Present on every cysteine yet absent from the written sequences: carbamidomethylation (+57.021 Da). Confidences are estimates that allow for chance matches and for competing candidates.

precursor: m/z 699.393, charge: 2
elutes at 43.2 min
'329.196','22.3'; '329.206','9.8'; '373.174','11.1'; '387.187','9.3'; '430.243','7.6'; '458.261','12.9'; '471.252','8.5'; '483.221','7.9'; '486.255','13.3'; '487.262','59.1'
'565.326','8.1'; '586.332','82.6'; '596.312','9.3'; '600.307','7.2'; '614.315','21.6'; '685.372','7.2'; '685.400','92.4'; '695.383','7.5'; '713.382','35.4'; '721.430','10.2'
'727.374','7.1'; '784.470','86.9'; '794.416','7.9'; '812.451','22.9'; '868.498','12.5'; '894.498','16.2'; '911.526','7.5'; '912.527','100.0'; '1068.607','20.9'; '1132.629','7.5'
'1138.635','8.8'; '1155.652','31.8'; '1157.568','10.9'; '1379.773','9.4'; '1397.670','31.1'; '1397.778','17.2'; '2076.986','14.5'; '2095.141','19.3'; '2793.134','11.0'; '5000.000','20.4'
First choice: LESGVQVVVGTPGR, secure, 99%
Modified residues: none | Molecular formula: C60H104N18O20 | Calculated mass: 1396.7674 Da | Explained intensity: 76% | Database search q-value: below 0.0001 | Residues the ladder does not order: L1-E2, P12-R14
Assigned peaks: 329.196 y3; 430.243 y4; 487.262 y5; 586.332 y6; 685.400 y7; 784.470 y8; 912.527 y9; 1068.607 y11; 1155.652 y12; 387.187 b4; 486.255 b5; 614.315 b6; 713.382 b7; 812.451 b8; 911.526 b9; 1138.635 y12-NH3; 596.312 b6-H2O; 894.498 b9-NH3; 458.261 a5; 1397.778 prec; 373.174 internal ESGV

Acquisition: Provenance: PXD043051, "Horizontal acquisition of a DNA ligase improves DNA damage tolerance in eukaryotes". Source species: Adineta vaga. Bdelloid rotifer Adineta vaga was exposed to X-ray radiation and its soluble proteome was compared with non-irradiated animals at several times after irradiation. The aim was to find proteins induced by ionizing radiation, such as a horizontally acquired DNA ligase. Sample conditions: material: whole animal soluble protein extract. Proteins were cut into peptides with trypsin. Mass spectrometer: timsTOF Pro.